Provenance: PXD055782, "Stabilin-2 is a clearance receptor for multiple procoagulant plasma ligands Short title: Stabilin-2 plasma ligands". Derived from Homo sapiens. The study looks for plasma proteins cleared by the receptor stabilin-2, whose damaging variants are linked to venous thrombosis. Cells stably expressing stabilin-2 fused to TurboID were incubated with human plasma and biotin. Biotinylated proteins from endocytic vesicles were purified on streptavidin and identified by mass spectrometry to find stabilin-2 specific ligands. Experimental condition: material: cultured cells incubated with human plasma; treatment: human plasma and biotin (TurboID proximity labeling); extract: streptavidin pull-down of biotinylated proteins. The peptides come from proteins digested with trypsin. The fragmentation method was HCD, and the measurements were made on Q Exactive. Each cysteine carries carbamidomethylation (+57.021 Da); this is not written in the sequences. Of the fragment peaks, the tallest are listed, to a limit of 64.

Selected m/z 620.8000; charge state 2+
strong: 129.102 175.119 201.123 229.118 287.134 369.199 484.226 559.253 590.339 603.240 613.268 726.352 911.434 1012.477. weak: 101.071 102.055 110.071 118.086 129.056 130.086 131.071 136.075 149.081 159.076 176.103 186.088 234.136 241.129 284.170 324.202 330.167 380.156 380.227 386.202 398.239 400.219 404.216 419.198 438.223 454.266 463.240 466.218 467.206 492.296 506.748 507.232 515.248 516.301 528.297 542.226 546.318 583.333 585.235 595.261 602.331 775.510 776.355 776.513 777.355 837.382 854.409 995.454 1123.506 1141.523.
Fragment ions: y1 at 175.119 | y3 at 369.199 | y4 at 484.226 | y5 at 613.268 | y6 at 726.352 | y7 at 854.409 | y8 at 911.434 | y9 at 1012.477 | y9^2 at 506.748 | y10 at 1141.523 | b2 at 229.118 | b3 at 330.167 | b5 at 515.248 | y4-H2O at 466.218 | y4-NH3 at 467.206 | y5-H2O at 595.261 | y7-NH3 at 837.382 | y7-NH3^2 at 419.198 | y9-NH3 at 995.454 | y10-H2O at 1123.506 | a2 at 201.123 | internal TG at 159.076 | internal GQ at 186.088 | internal TGQ at 287.134 | internal TGQI at 400.219 | imm(Q) at 101.071 | imm(E) at 102.055 | imm(H) at 110.071
Leading candidate: VETGQIEN[Deamidated]GHR, 99%
Mods: deamidation on N8; Calculated monoisotopic mass: 1239.5844 Da; Backbone bonds with an ion: 9 of 10; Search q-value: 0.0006; Source protein: Tetratricopeptide repeat protein 17 (TTC17, Q96AE7); Organism: Homo sapiens; Residues whose order the peaks leave open: G9-H10